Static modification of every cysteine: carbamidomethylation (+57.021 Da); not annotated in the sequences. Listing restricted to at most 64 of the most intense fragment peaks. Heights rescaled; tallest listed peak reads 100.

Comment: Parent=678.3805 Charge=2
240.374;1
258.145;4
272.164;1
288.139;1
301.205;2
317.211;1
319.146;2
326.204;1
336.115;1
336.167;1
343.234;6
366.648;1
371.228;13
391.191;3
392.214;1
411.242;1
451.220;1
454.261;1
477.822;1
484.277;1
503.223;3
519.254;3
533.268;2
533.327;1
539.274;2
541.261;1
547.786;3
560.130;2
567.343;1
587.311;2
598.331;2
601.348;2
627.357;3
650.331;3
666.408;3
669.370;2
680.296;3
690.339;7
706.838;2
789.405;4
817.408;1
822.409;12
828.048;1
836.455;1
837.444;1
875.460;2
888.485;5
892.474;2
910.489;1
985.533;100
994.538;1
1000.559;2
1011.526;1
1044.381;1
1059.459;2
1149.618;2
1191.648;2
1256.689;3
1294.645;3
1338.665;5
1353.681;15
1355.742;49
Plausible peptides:
1) VSALPVVDEK(hib)GR, probability 90%
Modifications: hydroxyisobutyrylation on K10; Chemical formula: C59H102N16O20; Precursor error: +0.6 ppm; Bond coverage: 7 of 11; Protein match: 5'-AMP-activated protein kinase subunit gamma-1 (Prkag1, O54950); Residues: 224-235; Order not fixed by the main ion series: S2-A3, D8-E9, K10-R12
What each peak is:
240.374;1 unknown
258.145;4 b3
272.164;1 unknown
288.139;1 unknown
301.205;2 unknown
317.211;1 unknown
319.146;2 unknown
326.204;1 unknown
336.115;1 unknown
336.167;1 unknown
343.234;6 a4
366.648;1 unknown
371.228;13 b4
391.191;3 unknown
392.214;1 unknown
411.242;1 unknown
451.220;1 unknown
454.261;1 unknown
477.822;1 unknown
484.277;1 unknown
503.223;3 unknown
519.254;3 unknown
533.268;2 unknown
533.327;1 unknown
539.274;2 unknown
541.261;1 unknown
547.786;3 unknown
560.130;2 unknown
567.343;1 b6
587.311;2 unknown
598.331;2 unknown
601.348;2 unknown
627.357;3 unknown
650.331;3 unknown
666.408;3 b7
669.370;2 precursor-H2O^2
680.296;3 unknown
690.339;7 y5
706.838;2 unknown
789.405;4 y6
817.408;1 unknown
822.409;12 unknown
828.048;1 unknown
836.455;1 unknown
837.444;1 unknown
875.460;2 unknown
888.485;5 y7
892.474;2 b9-H2O
910.489;1 b9
985.533;100 y8
994.538;1 unknown
1000.559;2 unknown
1011.526;1 unknown
1044.381;1 unknown
1059.459;2 unknown
1149.618;2 unknown
1191.648;2 unknown
1256.689;3 y11
1294.645;3 unknown
1338.665;5 unknown
1353.681;15 unknown
1355.742;49 unknown

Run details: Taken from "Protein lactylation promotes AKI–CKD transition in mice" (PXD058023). The sample material stems from Mus musculus. Recorded for this sample: material: kidney. For digestion, trypsin was used. Spectrometer: timsTOF Pro. Charge deconvolution was applied to those fragments whose charge was readable.